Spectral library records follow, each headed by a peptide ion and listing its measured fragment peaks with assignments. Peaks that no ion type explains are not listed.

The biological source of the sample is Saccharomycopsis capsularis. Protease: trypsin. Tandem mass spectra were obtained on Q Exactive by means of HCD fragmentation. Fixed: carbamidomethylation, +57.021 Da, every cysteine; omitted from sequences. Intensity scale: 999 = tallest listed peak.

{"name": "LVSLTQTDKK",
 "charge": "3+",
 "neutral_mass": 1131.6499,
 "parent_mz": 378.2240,
 "peak_list": {"129.102": [999, "y1-H2O"], "130.086": [416, "y1-NH3"], "147.112": [510, "y1"], "185.164": [991, "a2"], "187.107": [260, "y3-NH3^2"], "213.159": [151, "b2"], "257.197": [75, "y2-H2O"], "275.207": [322, "y2"], "300.190": [105, "b3"], "351.692": [83, "y6-H2O^2"], "360.696": [100, "y6^2"], "390.232": [88, "y3"], "451.747": [94, "y8-H2O^2"], "460.753": [114, "y8^2"], "491.279": [167, "y4"], "602.311": [111, "y5-NH3"], "720.382": [384, "y6"]}}
Confidence: near certain

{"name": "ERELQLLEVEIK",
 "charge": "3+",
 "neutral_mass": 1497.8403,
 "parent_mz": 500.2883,
 "peak_list": {"101.071": [361, "imm(Q)"], "102.055": [328, "a1"], "129.102": [430, "y1-H2O"], "130.086": [401, "y1-NH3"], "147.112": [637, "y1"], "260.196": [659, "y2"], "286.150": [139, "b2"], "328.672": [125, "b5^2"], "340.150": [104, "internal EVE-H2O"], "342.203": [161, "internal LEV"], "358.161": [299, "internal EVE"], "371.230": [318, "y3-H2O"], "389.239": [172, "y3"], "397.184": [169, "b3-H2O"], "415.193": [225, "b3"], "471.243": [235, "internal LEVE"], "488.304": [349, "y4"], "510.267": [173, "b4-H2O"], "527.294": [108, "internal RELQ"], "528.277": [526, "b4"], "599.338": [220, "y5-H2O"], "617.350": [630, "y5"], "628.341": [208, "a5"], "638.323": [154, "b5-H2O"], "656.336": [999, "b5"], "730.430": [462, "y6"], "741.422": [297, "a6"], "769.424": [398, "b6"], "843.514": [104, "y7"]}}
Confidence: near certain

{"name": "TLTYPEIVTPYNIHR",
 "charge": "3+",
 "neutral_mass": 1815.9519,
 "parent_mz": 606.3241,
 "peak_list": {"110.072": [126, "imm(H)"], "136.075": [958, "imm(Y)"], "175.118": [236, "y1"], "187.143": [999, "a2"], "215.138": [273, "b2"], "298.176": [147, "b3-H2O"], "316.187": [77, "b3"], "340.185": [231, "internal PEI"], "390.165": [49, "internal YPE"], "400.214": [100, "y6^2"], "439.254": [62, "internal PEIV"], "539.306": [63, "y4"], "799.422": [356, "y6"], "900.466": [196, "y7"], "999.527": [114, "y8"]}}
Confidence: near certain

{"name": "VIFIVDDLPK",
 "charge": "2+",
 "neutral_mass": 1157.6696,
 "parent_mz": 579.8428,
 "peak_list": {"120.080": [376, "imm(F)"], "129.101": [78, "y1-H2O"], "130.086": [29, "y1-NH3"], "147.112": [65, "y1"], "185.163": [999, "a2"], "213.158": [491, "b2"], "226.153": [75, "y2-H2O"], "233.163": [359, "internal IF-CO"], "244.164": [505, "y2"], "261.158": [235, "internal IF"], "328.183": [20, "internal IVD"], "330.127": [120, "internal VDD"], "344.143": [48, "internal DDL"], "357.247": [73, "y3"], "360.226": [90, "b3"], "443.209": [81, "internal IVDD"], "472.275": [91, "y4"], "587.297": [77, "y5"], "686.367": [282, "y6"], "799.453": [116, "y7"], "946.519": [239, "y8"]}}
Confidence: near certain